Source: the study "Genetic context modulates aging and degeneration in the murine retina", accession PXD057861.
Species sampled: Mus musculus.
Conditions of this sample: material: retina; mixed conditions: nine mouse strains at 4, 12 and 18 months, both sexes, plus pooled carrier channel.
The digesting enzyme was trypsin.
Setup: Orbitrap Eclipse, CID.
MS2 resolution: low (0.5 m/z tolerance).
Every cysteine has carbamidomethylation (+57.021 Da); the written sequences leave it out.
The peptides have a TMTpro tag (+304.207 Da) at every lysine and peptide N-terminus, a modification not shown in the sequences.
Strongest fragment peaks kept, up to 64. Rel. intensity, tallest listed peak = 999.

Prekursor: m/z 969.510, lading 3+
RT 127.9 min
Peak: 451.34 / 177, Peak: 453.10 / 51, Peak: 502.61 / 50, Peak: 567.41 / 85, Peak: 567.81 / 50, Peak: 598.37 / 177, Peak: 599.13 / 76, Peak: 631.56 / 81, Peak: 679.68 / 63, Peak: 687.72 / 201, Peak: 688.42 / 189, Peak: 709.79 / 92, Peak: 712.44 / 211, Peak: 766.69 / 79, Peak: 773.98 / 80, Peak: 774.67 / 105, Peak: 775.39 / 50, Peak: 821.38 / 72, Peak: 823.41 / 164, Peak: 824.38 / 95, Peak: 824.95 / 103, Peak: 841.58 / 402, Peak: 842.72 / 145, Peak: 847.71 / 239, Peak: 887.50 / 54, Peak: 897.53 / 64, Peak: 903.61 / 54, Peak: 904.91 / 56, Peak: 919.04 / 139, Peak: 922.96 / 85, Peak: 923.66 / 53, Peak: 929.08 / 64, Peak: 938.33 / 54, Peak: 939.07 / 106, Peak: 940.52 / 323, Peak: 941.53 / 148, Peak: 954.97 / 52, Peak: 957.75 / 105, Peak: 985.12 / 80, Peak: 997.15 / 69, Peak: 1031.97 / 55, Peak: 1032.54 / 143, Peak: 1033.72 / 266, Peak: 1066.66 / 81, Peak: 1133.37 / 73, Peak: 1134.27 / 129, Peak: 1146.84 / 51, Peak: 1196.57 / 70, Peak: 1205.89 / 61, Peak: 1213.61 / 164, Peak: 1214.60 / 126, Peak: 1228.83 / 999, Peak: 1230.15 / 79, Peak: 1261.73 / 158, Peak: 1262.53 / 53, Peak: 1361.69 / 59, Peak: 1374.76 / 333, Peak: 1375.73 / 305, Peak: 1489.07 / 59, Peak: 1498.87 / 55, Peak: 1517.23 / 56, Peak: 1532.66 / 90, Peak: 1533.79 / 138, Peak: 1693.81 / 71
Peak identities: y1 = 451.34, y2 = 598.37, y3 = 712.44, y4 = 841.58, y5 = 940.52, y7 = 1213.61, y9^2 = 709.79, y10 = 1532.66, y11^2 = 823.41, y12^2 = 887.50, b5 = 903.61, b6 = 1032.54, b7^2 = 567.41, b8 = 1261.73, b8^2 = 631.56, b9 = 1374.76, b9^2 = 687.72, b11^2 = 773.98, b12 = 1693.81, b12^2 = 847.71, b15^2 = 1033.72, b18^2 = 1228.83, y7-NH3 = 1196.57, y13-H2O^2 = 929.08, y4 isotope = 842.72, y5 isotope = 941.53, y7 isotope = 1214.60, b9 isotope = 1375.73
ID: LLENEETQIN(+0.98)GFCIVENFK, moderate, 80%
Neutral mass: 2905.508 Da